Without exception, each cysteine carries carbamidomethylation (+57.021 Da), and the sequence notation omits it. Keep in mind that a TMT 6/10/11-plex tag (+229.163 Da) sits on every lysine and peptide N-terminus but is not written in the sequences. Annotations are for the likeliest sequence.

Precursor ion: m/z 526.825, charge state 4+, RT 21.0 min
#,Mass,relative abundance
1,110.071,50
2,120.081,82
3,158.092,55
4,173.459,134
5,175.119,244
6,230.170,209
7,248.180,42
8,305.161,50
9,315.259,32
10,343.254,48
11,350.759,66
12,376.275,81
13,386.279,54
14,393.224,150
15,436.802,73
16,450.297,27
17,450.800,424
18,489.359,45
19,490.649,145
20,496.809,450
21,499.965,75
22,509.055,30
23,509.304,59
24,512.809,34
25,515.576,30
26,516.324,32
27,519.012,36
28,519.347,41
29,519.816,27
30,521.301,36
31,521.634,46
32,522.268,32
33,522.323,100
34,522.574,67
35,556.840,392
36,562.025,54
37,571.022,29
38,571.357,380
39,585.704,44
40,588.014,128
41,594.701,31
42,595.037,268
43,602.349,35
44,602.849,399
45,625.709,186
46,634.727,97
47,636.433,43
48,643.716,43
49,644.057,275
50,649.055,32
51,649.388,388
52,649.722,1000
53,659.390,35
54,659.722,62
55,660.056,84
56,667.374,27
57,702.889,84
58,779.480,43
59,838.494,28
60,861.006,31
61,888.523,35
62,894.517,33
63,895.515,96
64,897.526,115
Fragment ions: 175.119 y1+; 393.224 y3+; 522.268 y4+; 496.809 y6++; 602.849 y8++; 667.374 y9++; 702.889 y10++; 588.014 y11+++; 343.254 b1+; 350.759 b2++; 386.279 b3++; 450.800 b4++; 556.840 b6++; 490.649 b7+++; 571.357 b9+++; 595.037 b10+++; 644.057 b11+++; 158.092 y1-NH3+; 305.161 y2-NH3+; 315.259 a1+; 522.323 prec-H2O++++; 120.081 imm F; 230.170 tag ion; 522.574 prec-H2O++++ M+1
Matches:
- IKAEPDKIEAFR [0.99]
Modifications: only the fixed ones
Elemental formula: C88[13C]12H165N20[15N]3O25
Bonds covered: 10 of 11
Protein: Phosphoglycerate kinase 2 (PGK2, P07205)
Taxon: Homo sapiens
Precursor neutral mass: 2103.271 Da

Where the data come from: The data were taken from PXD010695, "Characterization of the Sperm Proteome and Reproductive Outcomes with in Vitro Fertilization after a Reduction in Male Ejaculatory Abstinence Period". The analysed material came from Homo sapiens. Conditions of this sample: material: sperm from semen; clinical group: normal. Digestion enzyme: trypsin. Spectra from Orbitrap Fusion, fragmentation method HCD.